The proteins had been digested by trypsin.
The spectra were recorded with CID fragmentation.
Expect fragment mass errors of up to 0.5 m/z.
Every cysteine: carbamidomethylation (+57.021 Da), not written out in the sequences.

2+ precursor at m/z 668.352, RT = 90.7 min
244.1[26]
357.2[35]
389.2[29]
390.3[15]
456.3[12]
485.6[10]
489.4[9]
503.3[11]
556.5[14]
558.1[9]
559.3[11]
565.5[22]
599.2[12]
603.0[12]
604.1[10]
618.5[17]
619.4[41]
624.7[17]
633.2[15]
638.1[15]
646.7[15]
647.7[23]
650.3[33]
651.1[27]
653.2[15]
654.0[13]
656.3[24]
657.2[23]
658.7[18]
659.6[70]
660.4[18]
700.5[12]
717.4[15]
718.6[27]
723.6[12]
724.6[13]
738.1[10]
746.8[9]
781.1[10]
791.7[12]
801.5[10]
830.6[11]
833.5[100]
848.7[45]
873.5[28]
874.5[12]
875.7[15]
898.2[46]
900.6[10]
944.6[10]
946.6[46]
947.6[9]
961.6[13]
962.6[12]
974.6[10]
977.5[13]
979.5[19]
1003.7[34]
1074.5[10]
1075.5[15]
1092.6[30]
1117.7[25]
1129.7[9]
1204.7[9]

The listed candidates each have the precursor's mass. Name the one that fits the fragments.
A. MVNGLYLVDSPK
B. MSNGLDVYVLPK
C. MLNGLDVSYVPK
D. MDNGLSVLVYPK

Chosen: B (MSNGLDVYVLPK).

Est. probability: 99%
Peak labels: 244.1: y2, 357.2: y3, 456.3: y4, 503.3: b5, 559.3: y10++, 603.0: y11++, 619.4: y5, 659.6: prec-H2O++, 717.4: b7, 718.6: y6, 833.5: y7, 946.6: y8, 947.6: y8 13C, 961.6: b9-H2O, 979.5: b9, 1003.7: y9, 1074.5: b10-H2O, 1075.5: b10-NH3, 1092.6: b10, 1117.7: y10, 1204.7: y11